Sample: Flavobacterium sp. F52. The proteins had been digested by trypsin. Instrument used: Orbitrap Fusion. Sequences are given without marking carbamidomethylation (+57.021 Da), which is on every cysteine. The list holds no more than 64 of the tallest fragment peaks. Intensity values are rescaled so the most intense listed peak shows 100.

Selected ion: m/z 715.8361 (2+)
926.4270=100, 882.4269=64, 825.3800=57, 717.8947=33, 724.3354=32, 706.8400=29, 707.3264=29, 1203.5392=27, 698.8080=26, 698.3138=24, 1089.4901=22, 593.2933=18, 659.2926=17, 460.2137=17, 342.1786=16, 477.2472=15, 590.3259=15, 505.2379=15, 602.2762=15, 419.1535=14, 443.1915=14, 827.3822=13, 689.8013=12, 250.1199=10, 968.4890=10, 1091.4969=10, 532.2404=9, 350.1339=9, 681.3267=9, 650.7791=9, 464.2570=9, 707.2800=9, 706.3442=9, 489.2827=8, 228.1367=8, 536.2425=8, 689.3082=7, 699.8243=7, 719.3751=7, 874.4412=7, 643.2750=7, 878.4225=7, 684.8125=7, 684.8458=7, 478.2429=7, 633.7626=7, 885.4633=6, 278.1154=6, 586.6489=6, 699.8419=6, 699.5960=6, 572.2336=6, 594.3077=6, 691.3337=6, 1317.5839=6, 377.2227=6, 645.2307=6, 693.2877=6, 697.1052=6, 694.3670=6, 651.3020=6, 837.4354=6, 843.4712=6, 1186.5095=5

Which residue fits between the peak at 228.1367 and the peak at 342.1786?
The gap is 114.0419, which matches asparagine (N), residue mass 114.0429.

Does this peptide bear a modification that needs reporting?
Modifications to report: none.

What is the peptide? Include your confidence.
#1 INNYTTMESMVK: 0.99

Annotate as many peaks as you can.
926.4270 is y8; 825.3800 is y7; 724.3354 is y6; 706.8400 is p-H2O^2; 707.3264 is b6; 1203.5392 is y10; 1089.4901 is y9; 593.2933 is y5; 659.2926 is y11^2; 342.1786 is b3; 477.2472 is a4; 505.2379 is b4; 602.2762 is y10^2; 250.1199 is internal-NY-CO; 650.7791 is y11-NH3^2; 464.2570 is y4; 228.1367 is b2; 536.2425 is y9-H2O^2; 278.1154 is internal-NY; 1317.5839 is y11; 377.2227 is y3; 1186.5095 is y10-NH3